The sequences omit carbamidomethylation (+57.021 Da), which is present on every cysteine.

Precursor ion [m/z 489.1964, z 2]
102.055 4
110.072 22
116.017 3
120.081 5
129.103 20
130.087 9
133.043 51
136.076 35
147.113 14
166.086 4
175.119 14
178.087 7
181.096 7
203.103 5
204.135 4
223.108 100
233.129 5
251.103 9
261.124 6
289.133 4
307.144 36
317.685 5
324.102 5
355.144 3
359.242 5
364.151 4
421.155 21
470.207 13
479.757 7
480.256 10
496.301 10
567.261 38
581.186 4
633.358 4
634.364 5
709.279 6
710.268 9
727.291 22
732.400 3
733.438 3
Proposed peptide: SYCPYCK
P(correct): 99%
Mods: only the fixed ones; Molecular formula: C42H60N10O13S2; Theoretical neutral mass: 976.3783 Da; Precursor error: -0.0 ppm; Share of listed intensity explained: 75%; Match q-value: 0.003; Source protein: Glutaredoxin-2, mitochondrial (692940, Q2F5R3); Position in protein: 39-45; Species: Bombyx mori; Neutral mass: 976.378 Da; Order not fixed by the main ion series: S1-Y2
What each peak is: 223.108 [a2], 133.043 [immonium C(cam)], 567.261 [y4], 307.144 [y2], 136.076 [immonium Y], 727.291 [y5], 421.155 [int YCP], 129.103 [y1-18], 147.113 [y1], 470.207 [y3], 251.103 [b2], 710.268 [y5-17], 130.087 [y1-17], 261.124 [int PY], 324.102 [int YC], 233.129 [int PY-28], 364.151 [y5^2+], 289.133 [y2-18], 581.186 [int CPYC]

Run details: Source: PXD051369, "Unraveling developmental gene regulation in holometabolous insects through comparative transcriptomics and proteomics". Sample from Bombyx mori. Experimental condition: material: whole animal; time: pupa, day 3 post-pupation; stage: pupa. The enzyme used for digestion was trypsin. The spectra come from Orbitrap Exploris 480, and fragmentation was by HCD.